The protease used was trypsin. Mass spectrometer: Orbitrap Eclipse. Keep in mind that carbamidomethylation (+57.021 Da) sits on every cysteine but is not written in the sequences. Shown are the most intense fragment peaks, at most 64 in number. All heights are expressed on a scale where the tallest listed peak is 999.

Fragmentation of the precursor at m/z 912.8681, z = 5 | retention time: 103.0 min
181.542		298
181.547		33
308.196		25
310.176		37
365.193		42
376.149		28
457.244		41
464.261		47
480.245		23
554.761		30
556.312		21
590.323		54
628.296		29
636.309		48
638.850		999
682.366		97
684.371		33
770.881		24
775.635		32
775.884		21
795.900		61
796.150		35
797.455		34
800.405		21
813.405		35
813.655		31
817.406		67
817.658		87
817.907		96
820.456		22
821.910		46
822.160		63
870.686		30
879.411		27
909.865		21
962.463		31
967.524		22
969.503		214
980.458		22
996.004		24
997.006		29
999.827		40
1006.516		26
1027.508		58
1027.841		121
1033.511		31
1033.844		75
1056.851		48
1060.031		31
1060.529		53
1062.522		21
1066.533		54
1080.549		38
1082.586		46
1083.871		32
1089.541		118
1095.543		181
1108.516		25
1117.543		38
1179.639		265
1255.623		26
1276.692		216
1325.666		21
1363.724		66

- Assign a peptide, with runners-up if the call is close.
  LNHVGDWGTQFGMLIAHLQDKFPDYLTVSPPIGDLQVFYK
Certainty: 0.99

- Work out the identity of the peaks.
  internal-PPI 308.196
y2 310.176
b3 365.193
internal-PDY 376.149
y3 457.244
b4 464.261
internal-PPIGD 480.245
b10^2 554.761
y4 556.312
y10^2 590.323
b11^2 628.296
b6 636.309
y11^2 638.850
y12^2 682.366
y5 684.371
y6 797.455
b8 879.411
y8 969.503
b9 980.458
b18^2 996.004
b26^3 999.827
b27^3 1033.511
b27^3+i 1033.844
b19^2 1060.031
b19^2+i 1060.529
b28^3 1066.533
y9 1082.586
b29^3 1095.543
b10 1108.516
b20^2 1117.543
y10 1179.639
y11 1276.692
y12 1363.724

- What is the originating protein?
  Arginine--tRNA ligase, cytoplasmic (RARS1, P54136), residues 235 to 274.

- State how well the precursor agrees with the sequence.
  Theory gives m/z 912.8670; the error is then +1.2 ppm.